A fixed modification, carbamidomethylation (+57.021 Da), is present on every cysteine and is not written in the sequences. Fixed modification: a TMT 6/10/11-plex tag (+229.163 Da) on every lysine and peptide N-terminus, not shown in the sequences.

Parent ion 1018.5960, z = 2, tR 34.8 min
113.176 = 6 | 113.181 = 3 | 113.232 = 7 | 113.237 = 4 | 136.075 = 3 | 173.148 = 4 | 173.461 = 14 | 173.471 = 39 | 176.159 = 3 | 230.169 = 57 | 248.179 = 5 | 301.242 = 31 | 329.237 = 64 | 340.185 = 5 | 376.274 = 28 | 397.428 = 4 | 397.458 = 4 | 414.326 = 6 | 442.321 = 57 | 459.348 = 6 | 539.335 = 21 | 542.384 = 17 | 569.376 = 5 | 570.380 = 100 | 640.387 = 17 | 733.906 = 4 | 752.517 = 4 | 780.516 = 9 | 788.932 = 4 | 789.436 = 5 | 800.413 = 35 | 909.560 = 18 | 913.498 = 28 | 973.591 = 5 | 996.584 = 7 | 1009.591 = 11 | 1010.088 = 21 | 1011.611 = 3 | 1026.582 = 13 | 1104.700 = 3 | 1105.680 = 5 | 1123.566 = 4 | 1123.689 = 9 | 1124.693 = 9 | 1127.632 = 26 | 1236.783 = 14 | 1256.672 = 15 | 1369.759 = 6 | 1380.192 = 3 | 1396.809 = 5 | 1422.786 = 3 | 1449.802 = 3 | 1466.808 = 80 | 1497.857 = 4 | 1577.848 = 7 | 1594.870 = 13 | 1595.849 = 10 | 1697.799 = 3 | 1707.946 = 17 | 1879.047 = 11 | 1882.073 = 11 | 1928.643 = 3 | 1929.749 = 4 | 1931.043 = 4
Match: VIQPLETLLCTYK
Confidence in the match: 0.99
Other possibilities: none
Modified residues: only the fixed ones
Elemental formula: C88[13C]8H160N18[15N]2O25S
Theoretical neutral mass: 2035.1793 Da
Explained intensity: 81%
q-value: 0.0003
Protein match: H/ACA ribonucleoprotein complex subunit CBF5 (CBF5, G0SGK0)
Position in protein: 268-280
Taxon: Chaetomium thermophilum
Stretches of unproven order: none
Fragment ions: 376.274 is y_1, 539.335 is y_2, 640.387 is y_3, 800.413 is y_4, 913.498 is y_5, 1026.582 is y_6, 1127.632 is y_7, 1256.672 is y_8, 1369.759 is y_9, 1466.808 is y_10, 733.906 is y_10^2+, 1594.870 is y_11, 1707.946 is y_12, 329.237 is b_1, 442.321 is b_2, 570.380 is b_3, 780.516 is b_5, 909.560 is b_6, 1123.689 is b_8, 1236.783 is b_9, 1396.809 is b_10, 1497.857 is b_11, 1577.848 is y_11-NH3, 788.932 is y_11-H2O^2+, 1105.680 is b_8-H2O, 301.242 is a_1, 414.326 is a_2, 542.384 is a_3, 752.517 is a_5, 1009.591 is prec-H2O^2+, 1010.088 is prec-NH3^2+, 340.185 is internal PLE, 136.075 is immonium Y, 230.169 is tag ion, 789.436 is y_11-H2O^2+ isotope, 1124.693 is b_8 isotope

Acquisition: In terms of species, the sample is from Thermochaetoides thermophila. Digestion was done with trypsin. Tandem mass spectra were obtained on Q Exactive Plus by means of HCD fragmentation.